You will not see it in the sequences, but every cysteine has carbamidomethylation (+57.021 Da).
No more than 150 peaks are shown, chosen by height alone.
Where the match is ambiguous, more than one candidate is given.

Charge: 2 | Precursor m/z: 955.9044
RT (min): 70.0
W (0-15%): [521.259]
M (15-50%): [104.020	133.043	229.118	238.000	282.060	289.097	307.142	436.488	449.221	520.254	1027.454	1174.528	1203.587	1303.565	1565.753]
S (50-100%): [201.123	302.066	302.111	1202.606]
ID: GYCQVEFYDSAAAAACK (90%)
Modified residues: only the fixed ones
Elemental formula: C82H119N21O28S2
Monoisotopic mass: 1909.7975 Da
Bond coverage: 6 of 16
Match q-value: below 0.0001
Source protein: (thale cress) hypothetical protein (At1g13190, A0A178WEB9)
Residues: 244-260
Species: Arabidopsis thaliana
Precursor neutral mass: 1909.794 Da
Order not shown by the fragments: G1-V5, Y8-A12, C16-K17
Peaks accounted for:
* 133.043 = imm. C(cam)
* 307.142 = y2
* 449.221 = y4
* 520.254 = y5
* 1027.454 = y10
* 1174.528 = y11
* 1303.565 = y12

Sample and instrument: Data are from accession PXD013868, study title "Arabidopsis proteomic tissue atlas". This sample is of Arabidopsis thaliana origin. Cleavage enzyme: trypsin. How were the spectra acquired? On Q Exactive HF, using HCD.